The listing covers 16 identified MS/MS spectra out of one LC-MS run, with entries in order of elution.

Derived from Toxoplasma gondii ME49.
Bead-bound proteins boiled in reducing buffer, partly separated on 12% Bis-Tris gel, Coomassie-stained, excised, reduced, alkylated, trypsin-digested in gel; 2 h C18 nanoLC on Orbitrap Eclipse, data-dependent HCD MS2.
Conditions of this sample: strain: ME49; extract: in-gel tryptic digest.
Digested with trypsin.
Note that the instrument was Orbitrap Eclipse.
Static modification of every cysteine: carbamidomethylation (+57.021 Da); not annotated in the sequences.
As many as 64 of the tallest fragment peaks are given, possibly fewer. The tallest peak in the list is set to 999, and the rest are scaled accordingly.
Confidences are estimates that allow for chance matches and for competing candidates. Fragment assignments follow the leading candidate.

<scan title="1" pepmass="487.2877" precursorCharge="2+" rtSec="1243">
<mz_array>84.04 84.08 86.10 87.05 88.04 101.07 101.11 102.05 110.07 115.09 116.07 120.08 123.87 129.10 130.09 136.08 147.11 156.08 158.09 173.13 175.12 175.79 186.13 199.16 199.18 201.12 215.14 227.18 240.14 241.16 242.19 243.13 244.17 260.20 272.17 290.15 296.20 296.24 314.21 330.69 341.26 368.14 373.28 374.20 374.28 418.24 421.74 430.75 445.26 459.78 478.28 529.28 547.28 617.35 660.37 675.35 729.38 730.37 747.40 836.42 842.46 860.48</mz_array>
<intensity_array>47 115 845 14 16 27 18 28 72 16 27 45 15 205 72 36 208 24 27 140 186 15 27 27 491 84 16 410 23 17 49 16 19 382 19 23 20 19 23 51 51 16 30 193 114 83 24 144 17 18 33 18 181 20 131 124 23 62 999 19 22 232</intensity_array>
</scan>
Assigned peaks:
175.12,y1 +R
290.15,y2 +D
418.24,y3 +K
547.28,y4 +E
660.37,y5 +L
330.69,y5++
747.40,y6 +S
374.20,y6++
860.48,y7 +L
430.75,y7++
227.18,b2 +IL
314.21,b3 +S
158.09,y1-NH3
729.38,y6-H2O
730.37,y6-NH3
842.46,y7-H2O
421.74,y7-H2O++
296.20,b3-H2O
199.18,a2
478.28,prec-H2O++
173.13,int(LS-CO)
201.12,int(LS)
215.14,int(LE-CO)
243.13,int(LE)
84.04,imm. E-H2O
84.08,imm. K-NH3
86.10,imm. L/I
88.04,imm. D
101.11,imm. K
102.05,imm. E
Interpretation: ILSLEKDR
Match confidence: confident, 99%
Cleavages seen: 7 of 7

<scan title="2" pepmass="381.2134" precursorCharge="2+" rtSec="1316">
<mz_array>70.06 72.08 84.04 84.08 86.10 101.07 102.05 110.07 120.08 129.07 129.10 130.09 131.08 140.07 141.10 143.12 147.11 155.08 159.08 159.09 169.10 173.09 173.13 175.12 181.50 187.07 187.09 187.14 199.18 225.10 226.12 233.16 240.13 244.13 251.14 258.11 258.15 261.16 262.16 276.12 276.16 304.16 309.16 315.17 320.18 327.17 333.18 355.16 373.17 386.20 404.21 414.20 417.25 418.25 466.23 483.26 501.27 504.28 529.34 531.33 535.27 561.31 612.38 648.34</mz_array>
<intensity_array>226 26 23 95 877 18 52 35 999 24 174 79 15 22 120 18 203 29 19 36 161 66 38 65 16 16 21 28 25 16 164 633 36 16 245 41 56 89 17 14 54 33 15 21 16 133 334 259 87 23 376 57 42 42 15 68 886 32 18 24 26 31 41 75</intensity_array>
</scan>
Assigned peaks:
147.11,y1 +K
276.16,y2 +E
333.18,y3 +G
404.21,y4 +A
501.27,y5 +P
251.14,y5++
648.34,y6 +F
261.16,b2 +LF
129.10,y1-H2O
130.09,y1-NH3
258.15,y2-H2O
315.17,y3-H2O
386.20,y4-H2O
483.26,y5-H2O
233.16,a2
101.07,int(AG-CO)
129.07,int(AG)
141.10,int(PA-CO)
159.08,int(GE-CO)
169.10,int(PA)
187.07,int(GE)
226.12,int(PAG)
258.11,int(AGE)
355.16,int(PAGE)
70.06,imm. P
84.04,imm. E-H2O
84.08,imm. K-NH3
86.10,imm. L/I
102.05,imm. E
120.08,imm. F
Interpretation: LFPAGEK
Match confidence: confident, 99%
Cleavages seen: 6 of 6

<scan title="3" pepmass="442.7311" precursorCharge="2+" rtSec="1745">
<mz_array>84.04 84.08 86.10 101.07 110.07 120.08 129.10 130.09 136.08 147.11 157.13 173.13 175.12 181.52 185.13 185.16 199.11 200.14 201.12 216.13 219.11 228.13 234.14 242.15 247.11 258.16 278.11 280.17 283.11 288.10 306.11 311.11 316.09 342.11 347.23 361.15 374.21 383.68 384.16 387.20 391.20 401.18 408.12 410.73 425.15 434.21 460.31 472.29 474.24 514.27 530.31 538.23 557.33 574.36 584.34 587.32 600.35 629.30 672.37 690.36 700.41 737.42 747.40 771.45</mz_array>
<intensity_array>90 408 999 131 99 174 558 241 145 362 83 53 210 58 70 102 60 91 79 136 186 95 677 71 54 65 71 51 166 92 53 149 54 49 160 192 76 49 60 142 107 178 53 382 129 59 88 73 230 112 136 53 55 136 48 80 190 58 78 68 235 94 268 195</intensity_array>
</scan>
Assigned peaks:
147.11,y1 +K
234.14,y2 +S
347.23,y3 +I
460.31,y4 +L
574.36,y5 +N
737.42,y6 +Y
311.11,b2 +M(+15.99)Y
425.15,b3 +N
538.23,b4 +L
129.10,y1-H2O
130.09,y1-NH3
216.13,y2-H2O
557.33,y5-NH3
247.11,b2-CH4SO
361.15,b3-CH4SO
408.12,b3-NH3
474.24,b4-CH4SO
587.32,b5-CH4SO
283.11,a2
410.73,prec-CH4SO++
391.20,int(YNL)
84.08,imm. K-NH3
86.10,imm. L/I
136.08,imm. Y
Interpretation: M(+15.99)YNLISK
Match confidence: confident, 99%
Cleavages seen: 6 of 6

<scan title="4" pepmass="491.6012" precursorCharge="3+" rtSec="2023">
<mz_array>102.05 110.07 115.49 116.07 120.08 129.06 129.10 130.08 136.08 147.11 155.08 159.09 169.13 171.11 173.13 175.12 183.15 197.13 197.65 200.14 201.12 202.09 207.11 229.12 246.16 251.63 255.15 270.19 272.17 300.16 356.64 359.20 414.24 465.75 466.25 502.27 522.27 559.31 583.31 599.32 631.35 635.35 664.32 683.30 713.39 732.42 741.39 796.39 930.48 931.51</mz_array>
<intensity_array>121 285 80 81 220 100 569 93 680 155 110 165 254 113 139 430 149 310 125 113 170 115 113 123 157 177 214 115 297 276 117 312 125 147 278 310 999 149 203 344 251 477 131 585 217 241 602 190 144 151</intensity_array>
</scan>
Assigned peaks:
175.12,y1 +R
272.17,y2 +P
359.20,y3 +S
522.27,y4 +Y
635.35,y5 +L
732.42,y6 +P
270.19,b2 +LR
583.31,b5 +PSE
741.39,b7 +TG
713.39,a7
102.05,imm. E
136.08,imm. Y
Interpretation: LRPSETGPLYSPR
Match confidence: confident, 99%
Cleavages seen: 8 of 12

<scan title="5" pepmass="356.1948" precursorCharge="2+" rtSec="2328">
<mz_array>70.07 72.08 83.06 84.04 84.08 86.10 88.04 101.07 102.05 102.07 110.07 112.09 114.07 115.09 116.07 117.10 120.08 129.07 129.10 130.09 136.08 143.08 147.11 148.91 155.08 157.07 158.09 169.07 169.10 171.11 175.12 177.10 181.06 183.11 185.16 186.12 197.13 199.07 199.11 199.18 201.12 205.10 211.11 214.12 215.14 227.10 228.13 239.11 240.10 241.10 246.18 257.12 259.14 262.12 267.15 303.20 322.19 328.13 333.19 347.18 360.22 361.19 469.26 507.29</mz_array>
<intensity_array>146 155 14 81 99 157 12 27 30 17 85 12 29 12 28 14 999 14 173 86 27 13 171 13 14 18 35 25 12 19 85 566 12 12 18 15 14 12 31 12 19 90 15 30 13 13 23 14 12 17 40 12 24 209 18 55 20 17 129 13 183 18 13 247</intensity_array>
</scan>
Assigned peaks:
147.11,y1 +K
246.18,y2 +V
303.20,y3 +G
360.22,y4 +G
507.29,y5 +F
205.10,b2 +GF
129.10,y1-H2O
130.09,y1-NH3
177.10,a2
214.12,int(GGV)
262.12,int(FGG)
361.19,int(FGGV)
72.08,imm. V
84.08,imm. K-NH3
120.08,imm. F
Interpretation: GFFGGVK
Match confidence: confident, 98%
Cleavages seen: 5 of 6

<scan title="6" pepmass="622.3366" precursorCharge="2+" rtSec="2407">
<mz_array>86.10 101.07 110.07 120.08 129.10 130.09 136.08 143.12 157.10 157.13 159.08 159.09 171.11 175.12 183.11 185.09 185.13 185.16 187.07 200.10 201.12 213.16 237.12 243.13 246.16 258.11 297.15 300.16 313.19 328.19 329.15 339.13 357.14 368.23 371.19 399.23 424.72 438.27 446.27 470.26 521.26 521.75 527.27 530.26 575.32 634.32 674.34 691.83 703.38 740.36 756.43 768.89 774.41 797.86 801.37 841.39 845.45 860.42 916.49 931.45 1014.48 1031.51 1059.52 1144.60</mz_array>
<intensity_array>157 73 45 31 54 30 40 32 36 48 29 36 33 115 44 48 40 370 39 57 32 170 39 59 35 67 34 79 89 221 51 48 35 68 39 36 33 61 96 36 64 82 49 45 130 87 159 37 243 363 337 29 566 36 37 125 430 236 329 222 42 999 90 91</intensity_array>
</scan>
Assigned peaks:
175.12,y1 +R
246.16,y2 +A
446.27,y4 +SL
575.32,y5 +E
703.38,y6 +Q
774.41,y7 +A
845.45,y8 +A
916.49,y9 +A
1031.51,y10 +D
1144.60,y11 +L
213.16,b2 +VL
328.19,b3 +D
399.23,b4 +A
470.26,b5 +A
1014.48,y10-NH3
185.16,a2
157.13,int(LA-CO)
159.08,int(DA-CO)
183.11,int(SL-H2O)
185.13,int(LA)
187.07,int(DA)
200.10,int(AQ)
201.12,int(SL)
258.11,int(QE)
300.16,int(LDA)
329.15,int(AQE)
86.10,imm. L/I
101.07,imm. Q
Interpretation: VLDAAAQESLAR
Match confidence: confident, 99%
Cleavages seen: 10 of 11

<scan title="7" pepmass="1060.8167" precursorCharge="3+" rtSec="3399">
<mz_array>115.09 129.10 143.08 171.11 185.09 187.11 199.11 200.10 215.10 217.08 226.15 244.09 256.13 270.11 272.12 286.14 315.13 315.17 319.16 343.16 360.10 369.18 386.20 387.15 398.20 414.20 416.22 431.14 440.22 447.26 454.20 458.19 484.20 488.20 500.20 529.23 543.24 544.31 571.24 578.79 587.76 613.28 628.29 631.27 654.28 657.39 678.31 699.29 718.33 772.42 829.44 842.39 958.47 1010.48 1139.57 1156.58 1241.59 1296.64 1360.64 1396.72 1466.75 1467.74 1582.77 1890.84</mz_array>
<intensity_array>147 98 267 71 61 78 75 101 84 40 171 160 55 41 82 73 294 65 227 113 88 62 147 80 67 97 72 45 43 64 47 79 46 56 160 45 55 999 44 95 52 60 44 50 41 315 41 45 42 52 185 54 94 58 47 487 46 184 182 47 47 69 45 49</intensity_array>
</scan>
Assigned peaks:
319.16,y3 +GDK
447.26,y4 +K
544.31,y5 +P
657.39,y6 +I
772.42,y7 +D
829.44,y8 +G
958.47,y9 +E
1156.58,y11 +PT
578.79,y11++
1360.64,y13 +GM(+15.99)
143.08,b2 +AA
200.10,b3 +G
315.13,b4 +D
414.20,b5 +V
529.23,b6 +D
129.10,y1-H2O
1139.57,y11-NH3
1296.64,y13-CH4SO
1466.75,y15-CH4SO
699.29,b8-H2O
115.09,a2
386.20,a5
171.11,int(AV)
187.11,int(DV-CO)
199.11,int(PT)
215.10,int(DV)
217.08,int(DT)
226.15,int(PK)
244.09,int(AGD)
272.12,int(GDV)
286.14,int(AVD)
343.16,int(AGDV)
360.10,int(DED)
387.15,int(GDVD)
398.20,int(PKGD)
431.14,int(DEDA)
500.20,int(PTEGD)
1467.74,y15-CH4SO M+1
Interpretation: AAGDVDTSTTTTAVDEDAVGM(+15.99)PTEGDIPKGDK
Match confidence: fairly confident, 90%
Cleavages seen: 14 of 31

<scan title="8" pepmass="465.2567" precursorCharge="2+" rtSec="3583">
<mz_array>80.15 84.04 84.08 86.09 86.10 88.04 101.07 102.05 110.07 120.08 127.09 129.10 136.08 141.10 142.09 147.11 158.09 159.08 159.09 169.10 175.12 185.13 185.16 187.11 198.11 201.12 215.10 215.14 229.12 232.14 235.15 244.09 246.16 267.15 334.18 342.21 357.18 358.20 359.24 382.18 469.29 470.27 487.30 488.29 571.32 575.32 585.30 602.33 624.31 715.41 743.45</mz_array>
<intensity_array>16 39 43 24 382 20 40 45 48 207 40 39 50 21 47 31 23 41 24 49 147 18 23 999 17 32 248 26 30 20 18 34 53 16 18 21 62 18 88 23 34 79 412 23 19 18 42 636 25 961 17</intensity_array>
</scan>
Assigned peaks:
175.12,y1 +R
246.16,y2 +A
359.24,y3 +L
487.30,y4 +Q
602.33,y5 +D
715.41,y6 +L
215.10,b2 +DV
158.09,y1-NH3
342.21,y3-NH3
469.29,y4-H2O
470.27,y4-NH3
585.30,y5-NH3
88.04,a1
187.11,a2
185.13,int(LA)
201.12,int(LD-CO)
229.12,int(LD)
244.09,int(DQ)
357.18,int(LDQ)
84.04,imm. Q-NH3
86.10,imm. L/I
101.07,imm. Q
Interpretation: DVLDQLAR
Match confidence: confident, 99%
Cleavages seen: 6 of 7

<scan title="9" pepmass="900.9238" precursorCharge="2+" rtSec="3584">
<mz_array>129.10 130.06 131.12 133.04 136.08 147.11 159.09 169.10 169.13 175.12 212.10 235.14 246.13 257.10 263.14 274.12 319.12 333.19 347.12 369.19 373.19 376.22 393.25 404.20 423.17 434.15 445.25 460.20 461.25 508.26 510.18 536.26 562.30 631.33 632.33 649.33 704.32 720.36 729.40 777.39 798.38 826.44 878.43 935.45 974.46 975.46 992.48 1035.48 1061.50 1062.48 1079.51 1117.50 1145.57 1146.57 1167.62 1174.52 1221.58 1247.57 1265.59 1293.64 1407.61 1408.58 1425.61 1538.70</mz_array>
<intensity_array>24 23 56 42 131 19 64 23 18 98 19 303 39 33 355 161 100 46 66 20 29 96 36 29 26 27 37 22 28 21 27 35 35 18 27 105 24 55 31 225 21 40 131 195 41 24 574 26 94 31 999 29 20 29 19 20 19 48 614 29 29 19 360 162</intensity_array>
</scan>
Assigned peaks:
175.12,y1 +R
333.19,y3 +SA
461.25,y4 +Q
562.30,y5 +T
649.33,y6 +S
720.36,y7 +A
777.39,y8 +G
878.43,y9 +T
935.45,y10 +G
992.48,y11 +G
1079.51,y12 +S
1265.59,y13 +W
1425.61,y14 +C
1538.70,y15 +L
263.14,b2 +YV
376.22,b3 +L
536.26,b4 +C
974.46,y11-H2O
975.46,y11-NH3
1061.50,y12-H2O
1062.48,y12-NH3
1247.57,y13-H2O
1407.61,y14-H2O
1408.58,y14-NH3
704.32,b5-H2O
235.14,a2
508.26,a4
246.13,int(LC-CO)
274.12,int(LC)
319.12,int(CW-CO)
347.12,int(CW)
373.19,int(VLC)
434.15,int(CWS)
460.20,int(LCW)
133.04,imm. C(cam)
136.08,imm. Y
159.09,imm. W
Interpretation: YVLCWSGGTGASTQSAR
Match confidence: confident, 99%
Cleavages seen: 14 of 16

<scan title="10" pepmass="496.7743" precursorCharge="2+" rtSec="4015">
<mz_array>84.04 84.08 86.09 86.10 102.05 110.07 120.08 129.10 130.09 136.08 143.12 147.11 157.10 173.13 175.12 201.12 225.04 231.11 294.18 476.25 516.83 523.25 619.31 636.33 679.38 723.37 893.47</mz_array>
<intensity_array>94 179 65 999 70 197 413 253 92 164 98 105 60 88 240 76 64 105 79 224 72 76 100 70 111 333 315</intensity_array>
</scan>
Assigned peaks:
147.11,y1 +K
294.18,y2 +F
523.25,y4 +DN
636.33,y5 +L
723.37,y6 +S
893.47,y8 +GL
157.10,b2 +VG
130.09,y1-NH3
619.31,y5-NH3
129.10,a2
173.13,int(LS-CO)
201.12,int(LS)
84.08,imm. K-NH3
86.10,imm. L/I
120.08,imm. F
Interpretation: VGLSLDNFK
Match confidence: confident, 99%
Cleavages seen: 7 of 8

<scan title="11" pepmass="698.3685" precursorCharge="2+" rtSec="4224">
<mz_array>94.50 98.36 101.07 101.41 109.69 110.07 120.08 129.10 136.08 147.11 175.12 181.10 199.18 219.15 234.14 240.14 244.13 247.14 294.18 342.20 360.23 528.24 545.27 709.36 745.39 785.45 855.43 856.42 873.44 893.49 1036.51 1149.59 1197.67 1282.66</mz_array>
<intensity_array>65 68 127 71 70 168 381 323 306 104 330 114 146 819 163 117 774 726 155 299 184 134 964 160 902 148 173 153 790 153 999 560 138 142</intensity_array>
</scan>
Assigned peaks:
175.12,y1 +R
545.27,y5
745.39,y7 +SL
873.44,y8 +Q
1036.51,y9 +Y
1149.59,y10 +L
247.14,b2 +FV
360.23,b3 +L
528.24,y5-NH3
855.43,y8-H2O
856.42,y8-NH3
219.15,a2
101.07,imm. Q
120.08,imm. F
136.08,imm. Y
Interpretation: FVLYQSLPGSER
Match confidence: confident, 99%
Cleavages seen: 6 of 11

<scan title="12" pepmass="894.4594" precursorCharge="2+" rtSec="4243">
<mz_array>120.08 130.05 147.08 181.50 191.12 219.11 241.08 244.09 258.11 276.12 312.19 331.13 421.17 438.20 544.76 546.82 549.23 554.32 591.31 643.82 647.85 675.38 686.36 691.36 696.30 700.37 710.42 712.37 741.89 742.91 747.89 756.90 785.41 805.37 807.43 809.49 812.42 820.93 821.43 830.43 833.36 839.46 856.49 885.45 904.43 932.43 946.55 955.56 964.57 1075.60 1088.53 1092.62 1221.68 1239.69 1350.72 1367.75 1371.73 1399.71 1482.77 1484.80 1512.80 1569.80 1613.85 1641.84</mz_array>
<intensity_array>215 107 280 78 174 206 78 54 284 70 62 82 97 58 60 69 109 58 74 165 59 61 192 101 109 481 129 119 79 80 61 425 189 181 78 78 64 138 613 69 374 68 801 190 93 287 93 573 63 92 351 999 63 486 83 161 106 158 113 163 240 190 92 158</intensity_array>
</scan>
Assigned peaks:
147.08,y1 +Q
276.12,y2 +E
856.49,y7
955.56,y8 +V
1092.62,y9 +H
546.82,y9++
1239.69,y10 +F
1367.75,y11 +Q
1482.77,y12 +D
741.89,y12++
1569.80,y13 +S
785.41,y13++
820.93,y14++ +A
219.11,b2 +FA
421.17,b4 +SD
549.23,b5 +Q
696.30,b6 +F
833.36,b7 +H
932.43,b8 +V
1088.53,b9 +R
544.76,b9++
643.82,b11++ +PT
1399.71,b12 +L
1512.80,b13 +L
756.90,b13++
1641.84,b14 +E
821.43,b14++
130.05,y1-NH3
258.11,y2-H2O
839.46,y7-NH3
1075.60,y9-NH3
1221.68,y10-H2O
1350.72,y11-NH3
675.38,y11-H2O++
691.36,b12-H2O++
747.89,b13-H2O++
812.42,b14-H2O++
191.12,a2
805.37,a7
904.43,a8
1371.73,a12
1484.80,a13
1613.85,a14
885.45,prec-H2O++
244.09,int(DQ)
312.19,int(PTL)
331.13,int(SDQ)
554.32,int(PTLLE)
120.08,imm. F
Interpretation: FASDQFHVRPTLLEQ
Match confidence: confident, 99%
Cleavages seen: 13 of 14

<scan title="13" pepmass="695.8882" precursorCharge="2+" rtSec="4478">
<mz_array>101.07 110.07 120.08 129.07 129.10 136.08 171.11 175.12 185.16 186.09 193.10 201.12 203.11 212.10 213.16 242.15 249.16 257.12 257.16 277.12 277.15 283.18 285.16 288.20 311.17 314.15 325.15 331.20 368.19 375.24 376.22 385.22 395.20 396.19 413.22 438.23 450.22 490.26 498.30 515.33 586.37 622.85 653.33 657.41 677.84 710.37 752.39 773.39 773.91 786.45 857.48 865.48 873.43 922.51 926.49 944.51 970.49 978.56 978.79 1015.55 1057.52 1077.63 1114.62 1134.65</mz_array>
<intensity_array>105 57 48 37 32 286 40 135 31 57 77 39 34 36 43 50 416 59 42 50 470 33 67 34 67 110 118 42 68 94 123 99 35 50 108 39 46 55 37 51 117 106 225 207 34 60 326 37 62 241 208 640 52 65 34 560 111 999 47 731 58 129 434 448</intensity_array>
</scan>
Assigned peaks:
175.12,y1 +R
288.20,y2 +L
515.33,y4 +NI
586.37,y5 +A
657.41,y6 +A
786.45,y7 +E
857.48,y8 +A
944.51,y9 +S
1015.55,y10 +A
1114.62,y11 +V
277.15,b2 +YL
376.22,b3 +V
498.30,y4-NH3
249.16,a2
171.11,int(VA)
185.16,int(LV-CO)
186.09,int(AN)
213.16,int(LV)
257.12,int(AAN)
136.08,imm. Y
Interpretation: YLVASAEAANILR
Match confidence: confident, 99%
Cleavages seen: 10 of 12

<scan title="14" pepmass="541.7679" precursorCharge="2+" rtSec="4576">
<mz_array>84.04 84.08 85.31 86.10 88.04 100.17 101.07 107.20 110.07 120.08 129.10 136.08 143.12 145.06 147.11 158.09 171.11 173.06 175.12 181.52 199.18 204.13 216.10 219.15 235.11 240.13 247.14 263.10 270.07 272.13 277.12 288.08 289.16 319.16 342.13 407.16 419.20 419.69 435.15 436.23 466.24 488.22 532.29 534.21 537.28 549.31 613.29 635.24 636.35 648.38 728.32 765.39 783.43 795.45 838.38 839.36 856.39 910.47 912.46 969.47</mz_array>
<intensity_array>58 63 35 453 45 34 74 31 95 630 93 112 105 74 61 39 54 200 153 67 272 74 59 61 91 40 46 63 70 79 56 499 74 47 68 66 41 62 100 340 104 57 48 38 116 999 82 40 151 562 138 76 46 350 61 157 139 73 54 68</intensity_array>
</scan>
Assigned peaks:
175.12,y1 +R
289.16,y2 +N
436.23,y3 +F
549.31,y4 +L
648.38,y5 +V
795.45,y6 +F
173.06,b2 +DG
288.08,b3 +D
435.15,b4 +F
534.21,b5 +V
158.09,y1-NH3
272.13,y2-NH3
419.20,y3-NH3
532.29,y4-NH3
270.07,b3-H2O
88.04,a1
145.06,a2
407.16,a4
219.15,int(FV-CO)
235.11,int(DF-CO)
247.14,int(FV)
263.10,int(DF)
86.10,imm. L/I
120.08,imm. F
Interpretation: DGDFVLFNR
Match confidence: confident, 99%
Cleavages seen: 7 of 8

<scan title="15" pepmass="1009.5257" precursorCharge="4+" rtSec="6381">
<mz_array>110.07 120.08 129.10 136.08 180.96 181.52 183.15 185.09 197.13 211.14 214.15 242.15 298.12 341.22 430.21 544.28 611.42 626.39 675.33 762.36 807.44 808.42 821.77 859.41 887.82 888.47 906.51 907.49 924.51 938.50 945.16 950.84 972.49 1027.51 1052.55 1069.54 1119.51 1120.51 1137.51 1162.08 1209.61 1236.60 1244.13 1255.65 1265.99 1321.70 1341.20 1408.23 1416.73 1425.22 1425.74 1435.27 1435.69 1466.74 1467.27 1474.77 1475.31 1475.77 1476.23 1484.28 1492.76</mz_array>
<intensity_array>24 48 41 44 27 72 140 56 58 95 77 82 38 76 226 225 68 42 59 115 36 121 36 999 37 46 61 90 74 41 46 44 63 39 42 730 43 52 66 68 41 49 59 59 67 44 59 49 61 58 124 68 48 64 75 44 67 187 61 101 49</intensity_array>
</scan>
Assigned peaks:
544.28,y5
675.33,y6 +M
762.36,y7 +S
859.41,y8 +P
430.21,y8++
972.49,y9 +I
1069.54,y10 +P
1255.65,y12 +SV
1162.08,y21++
242.15,b2 +QL
341.22,b3 +V
924.51,b8
807.44,b7-H2O
808.42,b7-NH3
906.51,b8-H2O
907.49,b8-NH3
1425.74,b25-NH3++
1474.77,b26-H2O++
214.15,a2
183.15,int(PL-CO)
185.09,int(PS)
197.13,int(VP)
211.14,int(PL)
110.07,imm. H
120.08,imm. F
136.08,imm. Y
Interpretation: QLVQENLVKPSSLIYPLFVHDEETSVPIPSMPGQSR
Match confidence: fairly confident, 90%
Cleavages seen: 11 of 35

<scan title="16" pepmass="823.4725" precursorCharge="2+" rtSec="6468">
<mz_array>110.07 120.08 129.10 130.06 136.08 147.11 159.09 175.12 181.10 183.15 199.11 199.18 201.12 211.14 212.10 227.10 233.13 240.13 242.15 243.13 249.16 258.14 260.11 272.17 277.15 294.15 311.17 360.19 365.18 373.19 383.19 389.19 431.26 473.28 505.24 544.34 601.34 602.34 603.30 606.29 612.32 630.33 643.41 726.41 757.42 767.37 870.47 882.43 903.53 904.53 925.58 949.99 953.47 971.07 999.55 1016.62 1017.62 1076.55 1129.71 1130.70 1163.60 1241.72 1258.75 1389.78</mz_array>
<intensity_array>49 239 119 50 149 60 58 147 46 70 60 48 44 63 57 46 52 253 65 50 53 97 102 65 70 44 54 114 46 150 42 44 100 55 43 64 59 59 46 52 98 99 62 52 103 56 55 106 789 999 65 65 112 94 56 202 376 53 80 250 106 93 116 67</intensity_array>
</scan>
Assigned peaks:
147.11,y1 +K
431.26,y4 +QGV
544.34,y5 +I
643.41,y6 +V
903.53,y8 +PY
1016.62,y9 +I
1129.71,y10 +L
258.14,b3 +GTV
389.19,b4 +M
630.33,b6 +QL
129.10,y1-H2O
240.13,b3-H2O
612.32,b6-H2O
602.34,a6
360.19,int(PYV)
373.19,int(MQL)
473.28,int(IPYV)
601.34,int(PYVIQ)
136.08,imm. Y
Interpretation: GTVMQLIPYVIQGVK
Match confidence: confident, 99%
Cleavages seen: 9 of 14